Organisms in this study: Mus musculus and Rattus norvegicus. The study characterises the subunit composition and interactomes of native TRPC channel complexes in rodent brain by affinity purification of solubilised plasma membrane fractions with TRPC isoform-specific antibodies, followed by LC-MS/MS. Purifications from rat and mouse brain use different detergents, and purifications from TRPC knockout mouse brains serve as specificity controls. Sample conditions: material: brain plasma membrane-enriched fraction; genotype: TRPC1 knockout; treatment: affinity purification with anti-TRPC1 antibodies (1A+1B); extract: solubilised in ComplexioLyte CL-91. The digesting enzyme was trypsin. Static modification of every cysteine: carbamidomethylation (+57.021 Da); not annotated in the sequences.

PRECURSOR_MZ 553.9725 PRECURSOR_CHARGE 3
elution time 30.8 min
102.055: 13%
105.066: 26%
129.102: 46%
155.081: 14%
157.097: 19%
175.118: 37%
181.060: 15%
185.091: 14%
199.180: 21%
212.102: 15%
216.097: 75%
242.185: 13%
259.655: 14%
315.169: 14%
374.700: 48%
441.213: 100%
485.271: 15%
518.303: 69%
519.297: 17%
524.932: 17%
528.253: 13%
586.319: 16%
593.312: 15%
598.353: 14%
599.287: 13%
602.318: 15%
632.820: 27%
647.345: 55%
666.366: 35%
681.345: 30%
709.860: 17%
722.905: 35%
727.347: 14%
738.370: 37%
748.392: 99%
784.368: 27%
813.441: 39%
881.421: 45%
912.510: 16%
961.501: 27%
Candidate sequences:
1. SQLKEIGGVTESQKR: 0.99
Mods: none
Molecular formula: C69H122N22O25
Calculated mass: 1658.8951 Da
Mass error: +0.3 ppm
Intensity explained: 59%
Bond coverage: 10 of 14
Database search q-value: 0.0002
Ion assignments: E immonium (102.055) | internal-GV-CO (129.102) | internal-GV (157.097) | y1+ (175.118) | b2+ (216.097) | internal-LK (242.185) | y4++ (259.655) | y5-H2O++ (315.169) | y6++ (374.700) | y4+ (518.303) | b5+ (586.319) | y11-H2O++ (593.312) | y11++ (602.318) | y5+ (647.345) | y12++ (666.366) | y13++ (722.905) | y6+ (748.392) | b8+ (813.441) | b9+ (912.510) | y9+ (961.501)